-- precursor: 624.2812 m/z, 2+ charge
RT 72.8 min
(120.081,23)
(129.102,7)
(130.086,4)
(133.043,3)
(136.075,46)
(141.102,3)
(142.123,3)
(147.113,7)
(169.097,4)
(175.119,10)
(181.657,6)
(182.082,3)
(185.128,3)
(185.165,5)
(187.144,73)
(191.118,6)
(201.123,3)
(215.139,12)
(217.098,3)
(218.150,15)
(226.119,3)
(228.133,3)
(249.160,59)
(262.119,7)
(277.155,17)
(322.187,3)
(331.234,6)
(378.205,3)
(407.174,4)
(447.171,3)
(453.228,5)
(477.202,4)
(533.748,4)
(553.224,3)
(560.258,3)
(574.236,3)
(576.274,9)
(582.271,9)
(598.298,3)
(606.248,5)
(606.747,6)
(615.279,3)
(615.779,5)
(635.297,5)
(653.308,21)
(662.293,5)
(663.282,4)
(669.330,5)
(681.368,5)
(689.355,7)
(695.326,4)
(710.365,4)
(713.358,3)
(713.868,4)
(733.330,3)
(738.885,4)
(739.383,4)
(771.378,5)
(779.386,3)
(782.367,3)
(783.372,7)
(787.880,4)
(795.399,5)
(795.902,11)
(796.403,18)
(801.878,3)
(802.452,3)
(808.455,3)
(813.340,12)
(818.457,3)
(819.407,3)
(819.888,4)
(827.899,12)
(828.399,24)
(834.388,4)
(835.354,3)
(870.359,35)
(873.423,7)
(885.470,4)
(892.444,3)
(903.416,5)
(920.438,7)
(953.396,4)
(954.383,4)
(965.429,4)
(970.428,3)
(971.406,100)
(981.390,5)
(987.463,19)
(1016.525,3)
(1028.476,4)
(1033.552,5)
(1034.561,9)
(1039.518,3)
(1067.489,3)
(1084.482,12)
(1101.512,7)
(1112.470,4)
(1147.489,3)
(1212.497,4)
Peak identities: [(175.12, "y1"), (322.19, "y2"), (453.23, "y3"), (582.27, "y4"), (653.31, "y5"), (813.34, "y6"), (407.17, "y6++"), (870.36, "y7"), (971.41, "y8"), (1084.48, "y9"), (277.16, "b2"), (378.21, "b3"), (635.30, "y5-H2O"), (953.40, "y8-H2O"), (954.38, "y8-NH3"), (477.20, "y8-H2O++"), (533.75, "y9-H2O++"), (249.16, "a2"), (615.28, "precursor-H2O++"), (187.14, "internal LT-CO"), (215.14, "internal LT"), (120.08, "imm F"), (133.04, "imm C(cam)"), (136.08, "imm Y"), (615.78, "precursor-H2O++ isotope")]
Putative peptide: YLTGC(cam)AEMFR (confidence 99%)
PTMs: carbamidomethylation on C5
Elemental formula: C54H82N14O16S2
Precursor error: +0.3 ppm
Backbone bonds with an ion: 9 of 9
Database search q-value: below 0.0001
Source protein: Cyclopropane mycolic acid synthase 1 (cmaA1, P9WPB7)
Residues: 265-274
Species: Mycobacterium tuberculosis
Precursor neutral mass: 1246.548 Da

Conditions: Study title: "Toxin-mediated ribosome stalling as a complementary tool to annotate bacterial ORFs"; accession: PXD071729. The sample is from Mycobacterium tuberculosis H37Rv. Protease used: trypsin. Data were collected on Orbitrap Eclipse.